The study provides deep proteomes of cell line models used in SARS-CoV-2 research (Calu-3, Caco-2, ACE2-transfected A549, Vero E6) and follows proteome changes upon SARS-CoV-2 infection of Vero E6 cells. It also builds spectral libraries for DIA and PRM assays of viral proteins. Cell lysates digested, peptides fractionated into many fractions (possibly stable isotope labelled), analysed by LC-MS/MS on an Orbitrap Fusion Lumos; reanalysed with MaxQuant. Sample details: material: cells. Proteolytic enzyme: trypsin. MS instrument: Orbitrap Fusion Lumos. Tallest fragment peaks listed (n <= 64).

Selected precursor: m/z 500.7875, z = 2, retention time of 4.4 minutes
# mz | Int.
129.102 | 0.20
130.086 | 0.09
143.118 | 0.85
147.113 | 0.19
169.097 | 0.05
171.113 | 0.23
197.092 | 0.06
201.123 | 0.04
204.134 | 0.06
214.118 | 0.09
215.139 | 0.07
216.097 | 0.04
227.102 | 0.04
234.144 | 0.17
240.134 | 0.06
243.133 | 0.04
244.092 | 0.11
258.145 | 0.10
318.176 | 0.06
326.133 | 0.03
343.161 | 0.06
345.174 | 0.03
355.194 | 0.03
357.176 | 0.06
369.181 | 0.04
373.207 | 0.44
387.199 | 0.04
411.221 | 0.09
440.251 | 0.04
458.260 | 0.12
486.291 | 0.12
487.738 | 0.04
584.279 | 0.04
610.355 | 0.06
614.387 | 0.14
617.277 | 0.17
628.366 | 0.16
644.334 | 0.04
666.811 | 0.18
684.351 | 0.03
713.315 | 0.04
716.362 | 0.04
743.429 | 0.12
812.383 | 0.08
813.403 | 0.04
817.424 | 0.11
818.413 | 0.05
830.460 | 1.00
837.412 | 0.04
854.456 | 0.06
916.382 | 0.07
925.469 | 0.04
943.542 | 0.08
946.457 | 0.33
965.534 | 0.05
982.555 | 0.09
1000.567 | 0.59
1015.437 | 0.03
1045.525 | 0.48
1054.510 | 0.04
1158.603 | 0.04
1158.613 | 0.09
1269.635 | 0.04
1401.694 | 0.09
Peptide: GLSEKLPEK
Confidence in the match: 99%
Formula: C44H77N11O15
Calculated mass: 999.5601 Da
Intensity explained: 58%
Bonds covered: 7 of 8
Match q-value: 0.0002
Stretches of unproven order: P7-E8
Interpreted peaks: y1-H2O (129.102), y1-NH3 (130.086), a2 (143.118), y1 (147.113), b2 (171.113), LS internal (201.123), PE internal (227.102), b3-H2O (240.134), b3 (258.145), SEK internal (345.174), y3-H2O (355.194), y3 (373.207), LSEK internal (458.260), y4 (486.291), b6-H2O (610.355), y5 (614.387), b6 (628.366), y6 (743.429), y7 (830.460), b8 (854.456), y8 (943.542), prec (1000.567)